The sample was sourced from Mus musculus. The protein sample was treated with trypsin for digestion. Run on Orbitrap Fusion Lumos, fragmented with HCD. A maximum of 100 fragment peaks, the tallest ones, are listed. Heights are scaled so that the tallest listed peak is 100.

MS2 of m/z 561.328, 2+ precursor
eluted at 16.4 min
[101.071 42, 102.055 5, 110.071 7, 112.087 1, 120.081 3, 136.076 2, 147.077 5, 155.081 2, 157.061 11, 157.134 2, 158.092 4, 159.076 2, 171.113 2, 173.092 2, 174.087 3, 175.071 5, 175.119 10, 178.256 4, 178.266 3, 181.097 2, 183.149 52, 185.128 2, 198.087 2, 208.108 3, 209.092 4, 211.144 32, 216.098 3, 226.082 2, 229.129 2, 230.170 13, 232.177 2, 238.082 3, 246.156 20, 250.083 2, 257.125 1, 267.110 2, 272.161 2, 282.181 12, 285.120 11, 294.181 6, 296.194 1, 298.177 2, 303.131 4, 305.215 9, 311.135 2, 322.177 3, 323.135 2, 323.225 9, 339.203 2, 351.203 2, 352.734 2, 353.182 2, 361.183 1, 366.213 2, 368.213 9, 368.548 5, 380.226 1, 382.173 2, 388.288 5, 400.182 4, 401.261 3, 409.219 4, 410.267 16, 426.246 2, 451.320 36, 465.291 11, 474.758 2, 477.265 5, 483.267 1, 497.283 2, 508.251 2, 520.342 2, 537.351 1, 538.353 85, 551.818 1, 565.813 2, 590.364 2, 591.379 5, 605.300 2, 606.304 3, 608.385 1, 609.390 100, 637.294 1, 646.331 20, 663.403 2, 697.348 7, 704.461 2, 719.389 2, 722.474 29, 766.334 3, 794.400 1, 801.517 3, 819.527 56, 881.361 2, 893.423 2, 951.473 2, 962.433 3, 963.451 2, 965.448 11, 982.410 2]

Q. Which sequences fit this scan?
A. SSQPLASK[TMTpro], 99%

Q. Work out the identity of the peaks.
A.
m/z 451.320: y1
m/z 538.353: y2
m/z 609.390: y3
m/z 722.474: y4
m/z 819.527: y5
m/z 410.267: y5++
m/z 175.071: b2
m/z 303.131: b3
m/z 400.182: b4
m/z 520.342: y2-H2O
m/z 591.379: y3-H2O
m/z 704.461: y4-H2O
m/z 352.734: y4-H2O++
m/z 801.517: y5-H2O
m/z 401.261: y5-H2O++
m/z 465.291: y6-H2O++
m/z 157.061: b2-H2O
m/z 285.120: b3-H2O
m/z 382.173: b4-H2O
m/z 147.077: a2
m/z 157.134: int. LA-CO
m/z 159.076: int. AS
m/z 183.149: int. PL-CO
m/z 185.128: int. LA
m/z 198.087: int. SQ-H2O
m/z 211.144: int. PL
m/z 216.098: int. SQ
m/z 272.161: int. LAS
m/z 282.181: int. PLA
m/z 339.203: int. QPL
m/z 101.071: imm. Q
m/z 305.215: cleaved tag

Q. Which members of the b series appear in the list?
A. b2, b3 and b4.